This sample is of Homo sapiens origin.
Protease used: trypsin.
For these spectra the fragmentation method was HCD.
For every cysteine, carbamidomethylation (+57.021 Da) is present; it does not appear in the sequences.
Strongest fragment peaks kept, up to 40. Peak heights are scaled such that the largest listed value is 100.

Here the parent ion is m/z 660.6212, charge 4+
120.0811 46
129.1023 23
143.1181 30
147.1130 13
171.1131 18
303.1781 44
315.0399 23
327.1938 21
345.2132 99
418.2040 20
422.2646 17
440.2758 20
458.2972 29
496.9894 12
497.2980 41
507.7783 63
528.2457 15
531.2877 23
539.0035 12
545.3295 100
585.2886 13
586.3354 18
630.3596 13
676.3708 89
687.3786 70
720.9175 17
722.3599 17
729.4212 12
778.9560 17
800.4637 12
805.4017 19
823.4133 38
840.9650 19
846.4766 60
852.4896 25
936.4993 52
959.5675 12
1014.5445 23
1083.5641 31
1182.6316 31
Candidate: MIRYSATLFVQEKLLGLMSLPTK, 99%
Modifications: none
Monoisotopic mass: 2638.4590 Da
Intensity explained: 63%
Backbone bonds with an ion: 12 of 22
From protein: Rabenosyn-5 (RBSN, Q9H1K0)
Protein's organism: Homo sapiens
Measured neutral mass: 2638.456 Da
Marked peaks: 120.0811 is imm. F | 129.1023 is y1-H2O | 143.1181 is LG-CO internal | 147.1130 is y1 | 171.1131 is LG internal | 345.2132 is y3 | 458.2972 is y4 | 545.3295 is y5 | 676.3708 is y6 | 720.9175 is y13-NH3^2 | 722.3599 is b6 | 729.4212 is y13^2 | 778.9560 is y14^2 | 805.4017 is b7-H2O | 823.4133 is b7 | 840.9650 is b14^2 | 846.4766 is y8 | 852.4896 is y15^2 | 936.4993 is b8 | 959.5675 is y9 | 1083.5641 is b9 | 1182.6316 is b10